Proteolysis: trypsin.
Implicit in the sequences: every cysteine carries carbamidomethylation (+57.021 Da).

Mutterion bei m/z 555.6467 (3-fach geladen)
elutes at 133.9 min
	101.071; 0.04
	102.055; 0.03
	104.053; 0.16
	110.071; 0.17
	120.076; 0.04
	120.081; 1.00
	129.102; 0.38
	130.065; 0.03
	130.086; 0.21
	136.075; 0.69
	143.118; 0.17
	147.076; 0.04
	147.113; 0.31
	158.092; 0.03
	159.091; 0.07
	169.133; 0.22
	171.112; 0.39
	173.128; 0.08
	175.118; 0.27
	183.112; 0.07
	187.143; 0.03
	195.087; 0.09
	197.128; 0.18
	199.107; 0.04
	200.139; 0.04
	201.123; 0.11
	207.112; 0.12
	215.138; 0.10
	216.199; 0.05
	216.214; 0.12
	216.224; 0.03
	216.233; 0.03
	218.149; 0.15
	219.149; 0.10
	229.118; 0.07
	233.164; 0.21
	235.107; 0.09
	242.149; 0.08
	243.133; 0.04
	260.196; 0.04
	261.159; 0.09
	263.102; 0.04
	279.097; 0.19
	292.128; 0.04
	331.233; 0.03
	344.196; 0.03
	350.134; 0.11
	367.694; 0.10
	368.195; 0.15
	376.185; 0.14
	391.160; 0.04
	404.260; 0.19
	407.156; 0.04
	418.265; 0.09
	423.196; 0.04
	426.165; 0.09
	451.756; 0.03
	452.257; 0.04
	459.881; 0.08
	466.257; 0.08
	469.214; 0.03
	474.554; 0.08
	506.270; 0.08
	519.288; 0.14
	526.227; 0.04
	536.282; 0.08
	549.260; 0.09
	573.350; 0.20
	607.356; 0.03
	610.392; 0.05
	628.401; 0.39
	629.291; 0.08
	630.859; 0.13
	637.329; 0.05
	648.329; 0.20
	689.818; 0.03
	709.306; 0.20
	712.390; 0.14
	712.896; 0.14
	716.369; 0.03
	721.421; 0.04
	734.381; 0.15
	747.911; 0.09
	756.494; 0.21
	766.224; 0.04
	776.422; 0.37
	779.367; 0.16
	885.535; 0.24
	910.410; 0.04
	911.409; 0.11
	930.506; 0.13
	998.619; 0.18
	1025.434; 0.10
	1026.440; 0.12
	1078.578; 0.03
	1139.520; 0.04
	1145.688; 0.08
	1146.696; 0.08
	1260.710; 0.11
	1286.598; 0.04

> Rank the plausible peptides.
LGAYDFLEKPLSLAK (very strong, 99%)

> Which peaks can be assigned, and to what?
imm. F at 120.081, imm. Y at 136.075, b2 at 171.112, y6 at 628.401, y1-H2O at 129.102, y14++ at 776.422, y1 at 147.113, y8 at 885.535, int(FL-CO) at 233.164, y7 at 756.494, y1-NH3 at 130.086, y10++ at 573.350, int(YD) at 279.097, y9 at 998.619, a2 at 143.118, y2 at 218.149, y12++ M+1 at 712.896, y12++ at 712.390, int(DFL) at 376.185, y11++ at 630.859, int(AY-CO) at 207.112, y2-NH3 at 201.123, y11 at 1260.710, int(AYD) at 350.134, int(LE-CO) at 215.138, y13++ at 747.911, int(YDF) at 426.165, int(AY) at 235.107, y4 at 418.265, int(FL) at 261.159, b3 at 242.149, y10 M+1 at 1146.696, y10 at 1145.688, y6-H2O at 610.392, int(DF) at 263.102, int(LE) at 243.133, int(GAYD) at 407.156, y2-H2O at 200.139, int(GAY) at 292.128, imm. E at 102.055, y3 at 331.233

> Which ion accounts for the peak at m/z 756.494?
At m/z 756.494: y7, corresponding to the last 7 residues (KPLSLAK), charge 1+.